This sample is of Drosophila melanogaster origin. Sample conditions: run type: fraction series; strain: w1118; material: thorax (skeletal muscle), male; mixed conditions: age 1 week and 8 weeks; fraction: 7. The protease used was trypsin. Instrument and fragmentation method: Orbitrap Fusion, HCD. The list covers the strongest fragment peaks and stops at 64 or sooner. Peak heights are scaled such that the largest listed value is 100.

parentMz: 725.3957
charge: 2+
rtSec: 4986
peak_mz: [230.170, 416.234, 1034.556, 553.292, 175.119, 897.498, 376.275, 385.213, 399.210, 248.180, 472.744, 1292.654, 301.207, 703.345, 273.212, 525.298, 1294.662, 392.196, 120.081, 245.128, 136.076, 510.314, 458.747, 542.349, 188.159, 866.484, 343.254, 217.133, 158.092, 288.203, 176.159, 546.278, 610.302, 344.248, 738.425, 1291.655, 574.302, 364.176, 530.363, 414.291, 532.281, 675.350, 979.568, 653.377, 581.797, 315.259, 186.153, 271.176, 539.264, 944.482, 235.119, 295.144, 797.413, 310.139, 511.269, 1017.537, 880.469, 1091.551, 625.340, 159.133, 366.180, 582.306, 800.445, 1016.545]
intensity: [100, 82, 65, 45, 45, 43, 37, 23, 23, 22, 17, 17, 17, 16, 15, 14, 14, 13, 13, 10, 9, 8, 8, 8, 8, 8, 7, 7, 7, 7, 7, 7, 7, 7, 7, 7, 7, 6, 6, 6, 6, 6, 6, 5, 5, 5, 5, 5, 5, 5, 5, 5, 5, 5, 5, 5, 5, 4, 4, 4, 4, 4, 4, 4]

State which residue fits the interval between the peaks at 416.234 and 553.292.
The gap equals 137.058 and corresponds to histidine (H), which has a residue mass of 137.059.

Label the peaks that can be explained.
175.119 → y1 +R
288.203 → y2 +I
653.377 → y5 +FFA
800.445 → y6 +F
897.498 → y7 +P
1034.556 → y8 +H
301.207 → b1 +[+229.1629]-A
416.234 → b2 +D
553.292 → b3 +H
797.413 → b5 +PF
399.210 → b5++
944.482 → b6 +F
472.744 → b6++
1091.551 → b7 +F
546.278 → b7++
581.797 → b8++ +A
158.092 → y1-NH3
271.176 → y2-NH3
880.469 → y7-NH3
1017.537 → y8-NH3
273.212 → a1
525.298 → a3
217.133 → int PF-CO
235.119 → int HP
245.128 → int PF
295.144 → int FF
366.180 → int FFA
392.196 → int PFF
539.264 → int PFFF
610.302 → int PFFFA
120.081 → imm F
230.170 → whole tag

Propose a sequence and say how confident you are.
* [+229.1629]-ADHPFFFAIR (99%)